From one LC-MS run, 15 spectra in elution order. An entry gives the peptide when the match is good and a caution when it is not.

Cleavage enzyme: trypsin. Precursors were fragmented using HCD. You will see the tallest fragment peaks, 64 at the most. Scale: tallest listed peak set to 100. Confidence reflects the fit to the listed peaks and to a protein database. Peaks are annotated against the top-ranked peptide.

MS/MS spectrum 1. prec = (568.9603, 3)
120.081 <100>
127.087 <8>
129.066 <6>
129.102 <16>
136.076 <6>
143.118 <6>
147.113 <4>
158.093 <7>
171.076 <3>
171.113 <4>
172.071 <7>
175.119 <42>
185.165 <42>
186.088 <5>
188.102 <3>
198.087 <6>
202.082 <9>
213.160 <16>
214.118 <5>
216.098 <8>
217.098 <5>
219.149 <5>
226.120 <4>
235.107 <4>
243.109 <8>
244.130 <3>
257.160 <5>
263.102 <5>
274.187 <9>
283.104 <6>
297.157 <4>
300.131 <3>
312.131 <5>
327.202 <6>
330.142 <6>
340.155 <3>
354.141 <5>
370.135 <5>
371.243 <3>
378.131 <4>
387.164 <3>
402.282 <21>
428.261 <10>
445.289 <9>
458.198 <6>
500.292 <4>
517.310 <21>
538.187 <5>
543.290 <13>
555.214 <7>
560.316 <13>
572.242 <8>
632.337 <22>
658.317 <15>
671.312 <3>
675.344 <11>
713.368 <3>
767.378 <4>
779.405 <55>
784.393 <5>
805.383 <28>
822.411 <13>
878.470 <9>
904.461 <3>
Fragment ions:
m/z 175.119: y1
m/z 274.187: y2
m/z 445.289: y3
m/z 560.316: y4
m/z 675.344: y5
m/z 822.411: y6
m/z 213.160: b2
m/z 327.202: b3
m/z 784.393: b8
m/z 158.093: y1-NH3
m/z 257.160: y2-NH3
m/z 428.261: y3-NH3
m/z 543.290: y4-NH3
m/z 658.317: y5-NH3
m/z 805.383: y6-NH3
m/z 904.461: y7-NH3
m/z 767.378: b8-NH3
m/z 185.165: a2
m/z 143.118: internal-AV-CO
m/z 171.113: internal-AV
m/z 172.071: internal-GN
m/z 186.088: internal-QG
m/z 188.102: internal-SQ-CO
m/z 198.087: internal-SQ-H2O
m/z 202.082: internal-NS
m/z 214.118: internal-VN
m/z 216.098: internal-SQ
m/z 235.107: internal-FD-CO
m/z 243.109: internal-GNA
m/z 263.102: internal-FD
m/z 300.131: internal-QGN
m/z 312.131: internal-NSQ-H2O
m/z 330.142: internal-NSQ
m/z 378.131: internal-FDD
m/z 387.164: internal-NSQG
m/z 120.081: immonium F
Peptide candidates:
- IVNSQGNAVFDDK[Carbamyl]VR (confidence 0.90)
Monoisotopic mass: 1703.8591 Da
Error: -0.0 ppm
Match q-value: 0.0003

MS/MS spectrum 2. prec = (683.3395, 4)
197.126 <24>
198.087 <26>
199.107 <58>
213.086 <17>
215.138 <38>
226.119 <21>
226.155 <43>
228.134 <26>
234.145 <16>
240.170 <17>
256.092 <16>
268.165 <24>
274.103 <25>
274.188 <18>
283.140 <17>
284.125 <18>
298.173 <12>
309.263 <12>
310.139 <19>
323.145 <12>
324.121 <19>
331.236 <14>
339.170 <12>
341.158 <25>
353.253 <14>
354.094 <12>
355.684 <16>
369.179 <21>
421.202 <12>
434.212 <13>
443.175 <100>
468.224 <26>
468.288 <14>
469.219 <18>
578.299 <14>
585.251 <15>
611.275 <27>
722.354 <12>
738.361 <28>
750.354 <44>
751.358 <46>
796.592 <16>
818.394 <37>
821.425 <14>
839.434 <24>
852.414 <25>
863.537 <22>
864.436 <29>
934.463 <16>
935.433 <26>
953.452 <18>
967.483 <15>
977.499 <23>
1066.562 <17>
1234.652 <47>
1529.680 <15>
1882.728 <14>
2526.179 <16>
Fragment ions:
m/z 331.236: y3
m/z 468.288: y4
m/z 839.434: y8
m/z 967.483: y9
m/z 1066.562: y10
m/z 1234.652: y12
m/z 738.361: b7
m/z 953.452: b9
m/z 821.425: y8-H2O
m/z 935.433: b9-H2O
m/z 468.224: b9-H2O 2+
Peptide candidates:
- DGPKPGWQSVPTEDPAVQDAANHAIK selected as M+2 (confidence 0.90)
Monoisotopic mass: 2727.3253 Da
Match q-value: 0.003

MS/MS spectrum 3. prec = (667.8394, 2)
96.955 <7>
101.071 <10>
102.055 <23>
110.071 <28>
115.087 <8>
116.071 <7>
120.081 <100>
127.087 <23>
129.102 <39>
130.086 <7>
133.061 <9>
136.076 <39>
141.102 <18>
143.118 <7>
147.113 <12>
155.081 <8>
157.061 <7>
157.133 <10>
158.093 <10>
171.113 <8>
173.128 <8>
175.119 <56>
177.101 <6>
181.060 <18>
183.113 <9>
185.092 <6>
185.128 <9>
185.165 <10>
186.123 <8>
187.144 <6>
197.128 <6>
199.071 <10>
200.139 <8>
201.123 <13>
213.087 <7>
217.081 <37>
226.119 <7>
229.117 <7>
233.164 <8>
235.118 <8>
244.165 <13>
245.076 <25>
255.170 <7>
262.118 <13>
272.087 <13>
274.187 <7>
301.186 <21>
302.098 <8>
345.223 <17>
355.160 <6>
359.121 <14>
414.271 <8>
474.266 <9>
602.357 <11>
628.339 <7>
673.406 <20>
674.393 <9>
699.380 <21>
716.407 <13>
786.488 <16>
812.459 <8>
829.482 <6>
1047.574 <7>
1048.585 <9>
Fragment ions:
m/z 175.119: y1
m/z 274.187: y2
m/z 345.223: y3
m/z 474.266: y4
m/z 716.407: y6
m/z 829.482: y7
m/z 245.076: b2
m/z 302.098: b3
m/z 359.121: b4
m/z 158.093: y1-NH3
m/z 628.339: y5-NH3
m/z 699.380: y6-NH3
m/z 812.459: y7-NH3
m/z 217.081: a2
m/z 262.118: internal-GGF
m/z 102.055: immonium E
m/z 120.081: immonium F
Peptide candidates:
- DEGGFLAK[Carbamyl]EAVR (confidence 0.85)
- none of these (confidence 0.15)
Monoisotopic mass: 1333.6626 Da
Error: +1.2 ppm
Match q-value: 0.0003

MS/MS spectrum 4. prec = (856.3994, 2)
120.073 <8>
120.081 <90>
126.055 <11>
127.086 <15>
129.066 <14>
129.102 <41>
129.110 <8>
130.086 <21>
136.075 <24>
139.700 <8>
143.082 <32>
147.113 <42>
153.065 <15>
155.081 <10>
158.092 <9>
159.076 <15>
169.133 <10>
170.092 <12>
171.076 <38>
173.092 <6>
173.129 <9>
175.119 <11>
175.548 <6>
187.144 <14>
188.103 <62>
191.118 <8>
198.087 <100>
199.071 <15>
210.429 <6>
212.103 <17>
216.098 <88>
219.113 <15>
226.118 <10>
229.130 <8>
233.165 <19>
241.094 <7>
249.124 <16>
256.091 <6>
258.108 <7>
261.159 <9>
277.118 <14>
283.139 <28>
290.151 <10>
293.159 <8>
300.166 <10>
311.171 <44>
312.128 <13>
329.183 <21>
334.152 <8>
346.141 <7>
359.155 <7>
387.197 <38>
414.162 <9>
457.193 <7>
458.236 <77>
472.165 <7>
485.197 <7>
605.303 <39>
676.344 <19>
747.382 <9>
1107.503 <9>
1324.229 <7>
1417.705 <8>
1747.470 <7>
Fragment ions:
m/z 147.113: y1
m/z 300.166: y2
m/z 387.197: y3
m/z 458.236: y4
m/z 676.344: y6
m/z 747.382: y7
m/z 216.098: b2
m/z 329.183: b3
m/z 605.303: b5
m/z 1107.503: b11
m/z 129.102: y1-H2O
m/z 130.086: y1-NH3
m/z 283.139: y2-NH3
m/z 198.087: b2-H2O
m/z 199.071: b2-NH3
m/z 311.171: b3-H2O
m/z 188.103: a2
m/z 143.082: internal-AA
m/z 159.076: internal-GT
m/z 191.118: internal-AF-CO
m/z 219.113: internal-AF
m/z 233.165: internal-IF-CO
m/z 241.094: internal-SH[Oxidation]
m/z 249.124: internal-FE-CO
m/z 258.108: internal-DAA
m/z 261.159: internal-IF
m/z 277.118: internal-FE
m/z 290.151: internal-AAF
m/z 312.128: internal-ASH[Oxidation]
m/z 359.155: internal-TDAA
m/z 120.081: immonium F
Peptide candidates:
- NTIFESGTDAAFASH[Oxidation]K (confidence 0.90)
Monoisotopic mass: 1710.7849 Da
Error: -0.4 ppm
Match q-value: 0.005

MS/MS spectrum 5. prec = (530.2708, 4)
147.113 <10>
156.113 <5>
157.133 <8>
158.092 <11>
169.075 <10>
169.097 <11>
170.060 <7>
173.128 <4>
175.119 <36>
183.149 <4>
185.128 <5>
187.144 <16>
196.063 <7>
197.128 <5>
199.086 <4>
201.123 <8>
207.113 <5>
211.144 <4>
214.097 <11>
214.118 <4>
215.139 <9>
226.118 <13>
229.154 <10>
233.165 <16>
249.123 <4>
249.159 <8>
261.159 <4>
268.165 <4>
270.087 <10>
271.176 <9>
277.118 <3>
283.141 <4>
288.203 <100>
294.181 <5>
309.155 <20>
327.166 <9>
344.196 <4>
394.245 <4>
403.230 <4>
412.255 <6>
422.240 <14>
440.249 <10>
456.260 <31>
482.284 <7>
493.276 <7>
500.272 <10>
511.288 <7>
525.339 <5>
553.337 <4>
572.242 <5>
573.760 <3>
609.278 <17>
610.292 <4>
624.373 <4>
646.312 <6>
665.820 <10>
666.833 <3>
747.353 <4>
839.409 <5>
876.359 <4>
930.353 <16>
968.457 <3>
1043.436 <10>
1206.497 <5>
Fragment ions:
m/z 175.119: y1
m/z 288.203: y2
m/z 403.230: y3
m/z 646.312: y5
m/z 876.359: y7
m/z 573.760: y9 2+
m/z 609.278: y10 2+
m/z 665.820: y11 2+
m/z 747.353: y12 2+
m/z 839.409: y14 2+
m/z 211.144: b2
m/z 440.249: b5
m/z 553.337: b6
m/z 624.373: b7
m/z 158.092: y1-NH3
m/z 271.176: y2-NH3
m/z 422.240: b5-H2O
m/z 183.149: a2
m/z 412.255: a5
m/z 525.339: a6
m/z 157.133: internal-IA-CO
m/z 169.097: internal-PA
m/z 185.128: internal-IA
m/z 187.144: internal-TI-CO
m/z 197.128: internal-TI-H2O
m/z 215.139: internal-TI
m/z 226.118: internal-PAG
m/z 327.166: internal-PAGT
m/z 511.288: internal-PAGTIA
Peptide candidates:
- LPAGTIAYLANRDDNEDLR selected as M+1 (confidence 0.99)
Monoisotopic mass: 2116.0549 Da
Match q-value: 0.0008

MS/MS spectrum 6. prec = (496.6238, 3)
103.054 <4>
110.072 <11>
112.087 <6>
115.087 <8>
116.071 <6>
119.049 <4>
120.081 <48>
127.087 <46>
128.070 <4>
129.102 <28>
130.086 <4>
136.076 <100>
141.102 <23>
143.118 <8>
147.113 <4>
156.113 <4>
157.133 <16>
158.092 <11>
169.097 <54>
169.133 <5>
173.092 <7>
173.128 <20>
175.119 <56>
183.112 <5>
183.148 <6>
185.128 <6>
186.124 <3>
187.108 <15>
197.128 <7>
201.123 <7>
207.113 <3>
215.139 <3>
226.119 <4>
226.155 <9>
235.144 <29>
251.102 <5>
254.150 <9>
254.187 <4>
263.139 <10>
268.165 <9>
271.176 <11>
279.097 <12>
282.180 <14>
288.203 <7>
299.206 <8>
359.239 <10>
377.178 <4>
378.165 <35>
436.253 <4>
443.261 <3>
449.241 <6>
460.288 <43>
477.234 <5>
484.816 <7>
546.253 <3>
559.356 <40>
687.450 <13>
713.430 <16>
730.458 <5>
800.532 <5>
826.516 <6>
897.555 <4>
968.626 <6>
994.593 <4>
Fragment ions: nothing assigned
Peptide candidates: no confident match

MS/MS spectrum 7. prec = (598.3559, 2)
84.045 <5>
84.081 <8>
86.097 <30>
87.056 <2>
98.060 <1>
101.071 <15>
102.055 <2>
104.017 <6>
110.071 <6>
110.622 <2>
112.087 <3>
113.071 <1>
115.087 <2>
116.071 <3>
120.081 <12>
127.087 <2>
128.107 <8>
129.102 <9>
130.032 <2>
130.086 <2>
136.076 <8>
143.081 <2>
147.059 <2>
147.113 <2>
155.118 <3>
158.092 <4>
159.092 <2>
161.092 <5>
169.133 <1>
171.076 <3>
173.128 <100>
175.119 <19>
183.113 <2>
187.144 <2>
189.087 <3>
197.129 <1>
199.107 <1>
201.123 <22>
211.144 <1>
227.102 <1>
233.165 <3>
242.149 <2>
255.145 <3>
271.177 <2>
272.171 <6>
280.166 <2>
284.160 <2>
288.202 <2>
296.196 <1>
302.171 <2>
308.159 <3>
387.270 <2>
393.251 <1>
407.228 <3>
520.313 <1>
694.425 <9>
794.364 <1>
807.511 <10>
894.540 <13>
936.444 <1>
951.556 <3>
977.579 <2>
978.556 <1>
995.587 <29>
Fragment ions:
m/z 175.119: y1
m/z 288.202: y2
m/z 387.270: y3
m/z 694.425: y6
m/z 807.511: y7
m/z 894.540: y8
m/z 995.587: y9
m/z 201.123: b2
m/z 302.171: b3
m/z 158.092: y1-NH3
m/z 271.177: y2-NH3
m/z 977.579: y9-H2O
m/z 978.556: y9-NH3
m/z 183.113: b2-H2O
m/z 284.160: b3-H2O
m/z 173.128: a2
m/z 161.092: internal-TS-CO
m/z 169.133: internal-PV-CO
m/z 171.076: internal-TS-H2O
m/z 189.087: internal-TS
m/z 197.129: internal-PV
m/z 211.144: internal-LP
m/z 308.159: internal-D[Dehydrated]LP
m/z 407.228: internal-D[Dehydrated]LPV
m/z 86.097: immonium L/I
m/z 112.087: immonium R-NH3
Peptide candidates:
- TVTSLD[Dehydrated]LPVLR (confidence 0.85)
- none of these (confidence 0.15)
Monoisotopic mass: 1194.6972 Da
Error: +0.0 ppm
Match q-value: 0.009

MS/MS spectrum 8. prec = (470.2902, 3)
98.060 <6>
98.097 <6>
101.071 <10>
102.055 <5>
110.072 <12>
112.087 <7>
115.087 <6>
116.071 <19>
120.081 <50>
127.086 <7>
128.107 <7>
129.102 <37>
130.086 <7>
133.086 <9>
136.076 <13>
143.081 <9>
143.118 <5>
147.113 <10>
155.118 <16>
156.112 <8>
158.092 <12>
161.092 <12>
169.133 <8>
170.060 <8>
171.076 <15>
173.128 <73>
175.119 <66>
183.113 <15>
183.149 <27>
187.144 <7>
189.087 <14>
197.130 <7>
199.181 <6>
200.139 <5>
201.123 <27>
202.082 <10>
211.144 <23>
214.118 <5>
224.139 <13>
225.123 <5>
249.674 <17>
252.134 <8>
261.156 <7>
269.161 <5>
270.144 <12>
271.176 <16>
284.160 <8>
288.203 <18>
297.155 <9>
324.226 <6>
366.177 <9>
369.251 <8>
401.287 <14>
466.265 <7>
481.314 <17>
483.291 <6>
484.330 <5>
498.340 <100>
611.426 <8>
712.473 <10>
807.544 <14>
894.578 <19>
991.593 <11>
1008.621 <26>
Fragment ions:
m/z 175.119: y1
m/z 288.203: y2
m/z 401.287: y3
m/z 498.340: y4
m/z 249.674: y4 2+
m/z 611.426: y5
m/z 807.544: y7
m/z 894.578: y8
m/z 1008.621: y9
m/z 201.123: b2
m/z 158.092: y1-NH3
m/z 271.176: y2-NH3
m/z 481.314: y4-NH3
m/z 991.593: y9-NH3
m/z 183.113: b2-H2O
m/z 284.160: b3-H2O
m/z 173.128: a2
m/z 161.092: internal-ST-CO
m/z 169.133: internal-LT[Dehydrated]-CO
m/z 171.076: internal-ST-H2O
m/z 183.149: internal-LP-CO
m/z 189.087: internal-ST
m/z 197.130: internal-LT[Dehydrated]
m/z 202.082: internal-NS
m/z 211.144: internal-LP
m/z 214.118: internal-VN
m/z 324.226: internal-LPI
m/z 112.087: immonium R-NH3
Peptide candidates:
- ISTVNSLT[Dehydrated]LPILR (confidence 0.40)
- ISTVNS[Dehydrated]LTLPILR (confidence 0.30)
- none of these (confidence 0.30)

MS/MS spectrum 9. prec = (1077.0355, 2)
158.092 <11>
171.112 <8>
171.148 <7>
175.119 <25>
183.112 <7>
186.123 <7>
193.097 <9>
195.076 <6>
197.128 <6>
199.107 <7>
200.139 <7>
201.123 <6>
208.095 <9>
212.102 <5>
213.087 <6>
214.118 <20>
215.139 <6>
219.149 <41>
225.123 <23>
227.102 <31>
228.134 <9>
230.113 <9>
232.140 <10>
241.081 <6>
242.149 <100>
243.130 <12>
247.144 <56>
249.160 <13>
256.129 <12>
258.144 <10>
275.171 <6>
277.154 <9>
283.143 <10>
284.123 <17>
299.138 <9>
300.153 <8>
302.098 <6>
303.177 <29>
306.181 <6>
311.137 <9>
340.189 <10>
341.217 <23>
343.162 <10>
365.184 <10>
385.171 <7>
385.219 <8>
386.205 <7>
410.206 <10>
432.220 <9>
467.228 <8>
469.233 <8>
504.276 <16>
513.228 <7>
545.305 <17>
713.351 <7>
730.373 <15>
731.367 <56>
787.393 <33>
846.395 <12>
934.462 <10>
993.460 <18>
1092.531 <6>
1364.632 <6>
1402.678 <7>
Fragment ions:
m/z 275.171: y2
m/z 504.276: y4
m/z 787.393: y6
m/z 934.462: y7
m/z 1402.678: y11
m/z 247.144: b2
m/z 410.206: b3
m/z 258.144: y2-NH3
m/z 385.219: y3-H2O
m/z 386.205: y3-NH3
m/z 219.149: a2
m/z 228.134: internal-LGG
m/z 385.171: internal-PE[Carbamidomethyl]T
m/z 513.228: internal-PE[Carbamidomethyl]TQ
m/z 713.351: internal-PEIEFP
Peptide candidates:
- VFYLGGNPEIEFPE[Carbamidomethyl]TQQK (confidence 0.35)
- none of these (confidence 0.65)

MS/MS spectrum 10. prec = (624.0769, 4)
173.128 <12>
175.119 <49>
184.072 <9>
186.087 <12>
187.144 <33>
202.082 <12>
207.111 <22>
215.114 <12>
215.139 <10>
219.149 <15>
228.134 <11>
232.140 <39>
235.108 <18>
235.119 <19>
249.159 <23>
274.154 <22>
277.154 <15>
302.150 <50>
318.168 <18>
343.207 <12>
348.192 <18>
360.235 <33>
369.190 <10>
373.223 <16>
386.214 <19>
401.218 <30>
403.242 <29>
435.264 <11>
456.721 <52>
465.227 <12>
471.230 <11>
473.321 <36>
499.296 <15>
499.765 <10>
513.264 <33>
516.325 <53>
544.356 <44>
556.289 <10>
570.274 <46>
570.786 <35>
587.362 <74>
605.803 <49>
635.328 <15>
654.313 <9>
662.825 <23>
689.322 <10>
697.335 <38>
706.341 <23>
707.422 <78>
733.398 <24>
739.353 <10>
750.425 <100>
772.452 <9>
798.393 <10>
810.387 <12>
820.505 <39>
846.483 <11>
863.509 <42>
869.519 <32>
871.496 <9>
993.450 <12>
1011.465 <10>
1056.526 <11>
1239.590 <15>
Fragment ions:
m/z 175.119: y1
m/z 232.140: y2
m/z 360.235: y3
m/z 473.321: y4
m/z 544.356: y5
m/z 707.422: y6
m/z 820.505: y7
m/z 186.087: b2
m/z 215.114: y2-NH3
m/z 343.207: y3-NH3
m/z 348.192: internal-LYA
m/z 739.353: internal-PHYNLN
Peptide candidates:
- NAMFVPHYNLNANSVLYALKGR selected as M+1 (confidence 0.85)
- none of these (confidence 0.15)
Monoisotopic mass: 2491.2794 Da
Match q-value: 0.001

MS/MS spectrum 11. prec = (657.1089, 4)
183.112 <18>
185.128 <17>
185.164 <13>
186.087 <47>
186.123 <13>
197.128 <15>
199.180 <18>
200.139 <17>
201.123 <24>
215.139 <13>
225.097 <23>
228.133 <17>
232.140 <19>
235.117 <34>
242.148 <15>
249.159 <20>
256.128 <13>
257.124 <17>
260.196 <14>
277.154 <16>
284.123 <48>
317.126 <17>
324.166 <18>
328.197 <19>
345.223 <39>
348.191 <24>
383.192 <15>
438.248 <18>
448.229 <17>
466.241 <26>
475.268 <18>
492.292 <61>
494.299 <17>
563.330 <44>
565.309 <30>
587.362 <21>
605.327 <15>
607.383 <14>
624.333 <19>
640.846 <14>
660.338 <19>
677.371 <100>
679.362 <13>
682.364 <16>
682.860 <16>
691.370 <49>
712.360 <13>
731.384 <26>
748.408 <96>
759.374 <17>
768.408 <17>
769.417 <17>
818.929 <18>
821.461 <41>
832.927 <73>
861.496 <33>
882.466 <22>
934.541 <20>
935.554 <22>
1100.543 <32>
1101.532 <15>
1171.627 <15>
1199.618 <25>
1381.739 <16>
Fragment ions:
m/z 345.223: y3
m/z 492.292: y4
m/z 563.330: y5
m/z 677.371: y6
m/z 748.408: y7
m/z 861.496: y8
m/z 242.148: b3
m/z 466.241: b5
m/z 565.309: b6
m/z 605.327: b11 2+
m/z 640.846: b12 2+
m/z 1381.739: b13
m/z 691.370: b13 2+
m/z 768.408: b15 2+
m/z 832.927: b16 2+
m/z 882.466: b17 2+
m/z 328.197: y3-NH3
m/z 475.268: y4-NH3
m/z 660.338: y6-NH3
m/z 731.384: y7-NH3
m/z 448.229: b5-H2O
m/z 682.364: b13-H2O 2+
m/z 682.860: b13-NH3 2+
m/z 438.248: a5
m/z 185.128: internal-LA
m/z 186.087: internal-AN
m/z 200.139: internal-QV-CO
m/z 225.097: internal-SH
m/z 228.133: internal-QV
m/z 256.128: internal-TPG
m/z 257.124: internal-ANA
m/z 284.123: internal-PGE
m/z 324.166: internal-VSH
m/z 383.192: internal-PGEV
Peptide candidates:
- AAVSHVNQVFRATPGEVLANAFGLR selected as M+1 (confidence 0.99)
Monoisotopic mass: 2623.3983 Da
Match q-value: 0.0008

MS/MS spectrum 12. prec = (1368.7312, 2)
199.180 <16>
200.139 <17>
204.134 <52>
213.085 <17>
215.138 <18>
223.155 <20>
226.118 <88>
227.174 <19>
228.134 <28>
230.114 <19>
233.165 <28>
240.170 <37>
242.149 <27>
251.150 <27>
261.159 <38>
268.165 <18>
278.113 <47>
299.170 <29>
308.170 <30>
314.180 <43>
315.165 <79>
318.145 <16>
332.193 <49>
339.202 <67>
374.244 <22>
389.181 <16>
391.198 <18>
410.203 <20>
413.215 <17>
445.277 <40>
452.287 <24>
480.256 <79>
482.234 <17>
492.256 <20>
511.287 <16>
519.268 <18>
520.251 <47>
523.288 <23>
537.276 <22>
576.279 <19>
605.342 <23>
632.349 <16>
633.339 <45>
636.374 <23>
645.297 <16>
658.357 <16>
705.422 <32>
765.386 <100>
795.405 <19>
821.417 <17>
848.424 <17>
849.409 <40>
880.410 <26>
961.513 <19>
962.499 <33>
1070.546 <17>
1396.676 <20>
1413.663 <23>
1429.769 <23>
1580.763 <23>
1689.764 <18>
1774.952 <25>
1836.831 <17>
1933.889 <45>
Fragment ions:
m/z 204.134: y2
m/z 332.193: y3
m/z 445.277: y4
m/z 705.422: y6
m/z 1774.952: y16
m/z 215.138: b2
m/z 849.409: b8
m/z 962.499: b9
m/z 1396.676: b13
m/z 1580.763: b15
m/z 314.180: y3-H2O
m/z 315.165: y3-NH3
m/z 821.417: a8
m/z 299.170: internal-IQG
m/z 308.170: internal-GLH
m/z 339.202: internal-PQL
m/z 374.244: internal-LIF
m/z 410.203: internal-PSPQ
m/z 452.287: internal-PQLI
m/z 520.251: internal-PN[Deamidated]GLH
m/z 523.288: internal-PSPQL
m/z 633.339: internal-PN[Deamidated]GLHL
m/z 636.374: internal-PSPQLI
Peptide candidates:
- TIDPN[Deamidated]GLHLPSYSPSPQLIFIIQGK (confidence 0.75)
- none of these (confidence 0.25)

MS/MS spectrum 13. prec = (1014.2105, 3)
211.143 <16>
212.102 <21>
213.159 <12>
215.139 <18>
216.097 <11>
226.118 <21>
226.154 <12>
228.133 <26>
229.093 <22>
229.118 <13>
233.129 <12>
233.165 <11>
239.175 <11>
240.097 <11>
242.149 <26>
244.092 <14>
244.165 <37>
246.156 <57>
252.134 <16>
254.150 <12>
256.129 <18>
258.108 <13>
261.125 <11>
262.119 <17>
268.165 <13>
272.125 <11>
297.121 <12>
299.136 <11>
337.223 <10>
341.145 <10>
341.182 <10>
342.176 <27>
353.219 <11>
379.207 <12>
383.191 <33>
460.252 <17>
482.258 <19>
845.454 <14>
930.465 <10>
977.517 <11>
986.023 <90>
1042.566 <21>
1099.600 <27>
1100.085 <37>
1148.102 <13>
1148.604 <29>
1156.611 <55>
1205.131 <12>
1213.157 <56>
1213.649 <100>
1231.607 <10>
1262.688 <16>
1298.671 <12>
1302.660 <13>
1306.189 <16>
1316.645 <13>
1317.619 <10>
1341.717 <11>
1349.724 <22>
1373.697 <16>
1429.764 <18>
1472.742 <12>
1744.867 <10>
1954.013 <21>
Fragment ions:
m/z 246.156: y2
m/z 986.023: y17 2+
m/z 1042.566: y18 2+
m/z 1099.600: y19 2+
m/z 1156.611: y20 2+
m/z 1213.157: y21 2+
m/z 1262.688: y22 2+
m/z 1306.189: y23 2+
m/z 1349.724: y24 2+
m/z 242.149: b3
m/z 1231.607: y10-NH3
m/z 1302.660: y11-NH3
m/z 1373.697: y12-NH3
m/z 1472.742: y13-NH3
m/z 1954.013: y17-NH3
m/z 977.517: y17-NH3 2+
m/z 1148.102: y20-NH3 2+
m/z 342.176: internal-INN
m/z 383.191: internal-PLD[Carbamidomethyl]
m/z 482.258: internal-PLD[Carbamidomethyl]V
m/z 1148.604: y20-NH3 2+ isotope
m/z 1213.649: y21 2+ isotope
Peptide candidates:
- LAGTSSVINNLPLD[Carbamidomethyl]VVAATFNLQRNEAR (confidence 0.35)
- none of these (confidence 0.65)

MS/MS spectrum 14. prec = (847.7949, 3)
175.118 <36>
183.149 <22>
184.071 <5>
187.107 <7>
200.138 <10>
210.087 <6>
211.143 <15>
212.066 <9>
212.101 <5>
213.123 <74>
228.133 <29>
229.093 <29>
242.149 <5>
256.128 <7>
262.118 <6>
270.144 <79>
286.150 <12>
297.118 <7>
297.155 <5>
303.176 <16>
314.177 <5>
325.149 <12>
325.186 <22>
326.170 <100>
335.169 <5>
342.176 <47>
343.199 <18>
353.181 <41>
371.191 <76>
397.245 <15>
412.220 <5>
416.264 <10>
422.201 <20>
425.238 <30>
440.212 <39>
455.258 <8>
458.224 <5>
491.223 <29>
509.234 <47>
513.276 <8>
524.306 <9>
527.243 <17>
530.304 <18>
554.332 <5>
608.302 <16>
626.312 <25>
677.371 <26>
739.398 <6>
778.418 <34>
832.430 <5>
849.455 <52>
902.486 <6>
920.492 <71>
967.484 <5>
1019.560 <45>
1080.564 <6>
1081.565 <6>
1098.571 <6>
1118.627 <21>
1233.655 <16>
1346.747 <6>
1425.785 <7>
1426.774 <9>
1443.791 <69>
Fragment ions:
m/z 175.118: y1
m/z 303.176: y2
m/z 416.264: y3
m/z 530.304: y4
m/z 677.371: y5
m/z 778.418: y6
m/z 849.455: y7
m/z 920.492: y8
m/z 1019.560: y9
m/z 1118.627: y10
m/z 1233.655: y11
m/z 1346.747: y12
m/z 1443.791: y13
m/z 213.123: b2
m/z 270.144: b3
m/z 371.191: b4
m/z 458.224: b5
m/z 1098.571: b11
m/z 286.150: y2-NH3
m/z 513.276: y4-NH3
m/z 832.430: y7-NH3
m/z 902.486: y8-H2O
m/z 1425.785: y13-H2O
m/z 1426.774: y13-NH3
m/z 353.181: b4-H2O
m/z 440.212: b5-H2O
m/z 527.243: b6-H2O
m/z 626.312: b7-H2O
m/z 739.398: b8-H2O
m/z 967.484: b10-H2O
m/z 1080.564: b11-H2O
m/z 242.149: a3
m/z 343.199: a4
m/z 183.149: internal-LP-CO
m/z 187.107: internal-SV
m/z 200.138: internal-IN-CO
m/z 211.143: internal-LP
m/z 228.133: internal-IN
m/z 229.093: internal-NN
m/z 262.118: internal-FN
m/z 325.186: internal-NLP
m/z 326.170: internal-PLD
m/z 342.176: internal-INN
m/z 425.238: internal-PLDV
m/z 455.258: internal-INNL
m/z 524.306: internal-PLDVV
m/z 1081.565: b11-H2O isotope
Peptide candidates:
- [Formyl]-LAGTSSVINNLPLDVVAATFNLQR (confidence 0.90)
Monoisotopic mass: 2540.3599 Da
Error: +1.2 ppm
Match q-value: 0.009

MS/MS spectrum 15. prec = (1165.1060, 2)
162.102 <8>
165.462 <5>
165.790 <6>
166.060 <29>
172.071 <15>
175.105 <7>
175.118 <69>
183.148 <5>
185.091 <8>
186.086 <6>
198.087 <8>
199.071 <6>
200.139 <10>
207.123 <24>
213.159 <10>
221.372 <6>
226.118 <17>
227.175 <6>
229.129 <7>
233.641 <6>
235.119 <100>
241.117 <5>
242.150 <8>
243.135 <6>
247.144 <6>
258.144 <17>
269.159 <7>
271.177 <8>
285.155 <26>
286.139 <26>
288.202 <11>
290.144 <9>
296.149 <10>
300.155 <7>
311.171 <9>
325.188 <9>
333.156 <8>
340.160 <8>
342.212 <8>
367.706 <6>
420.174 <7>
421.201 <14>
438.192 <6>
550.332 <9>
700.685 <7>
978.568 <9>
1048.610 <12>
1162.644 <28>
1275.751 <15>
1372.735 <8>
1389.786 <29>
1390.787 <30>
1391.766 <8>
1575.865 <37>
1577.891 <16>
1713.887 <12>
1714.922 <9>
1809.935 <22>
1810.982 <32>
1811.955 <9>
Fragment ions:
m/z 175.118: y1
m/z 288.202: y2
m/z 550.332: y4
m/z 1048.610: y9
m/z 1162.644: y10
m/z 1275.751: y11
m/z 1389.786: y12
m/z 1575.865: y13
m/z 286.139: b3
m/z 271.177: y2-NH3
m/z 1372.735: y12-NH3
m/z 258.144: a3
m/z 1390.787: y12 isotope
Peptide candidates:
- N[Deamidated]GIYAPHWNINANSLLYVIR (confidence 0.65)
- none of these (confidence 0.35)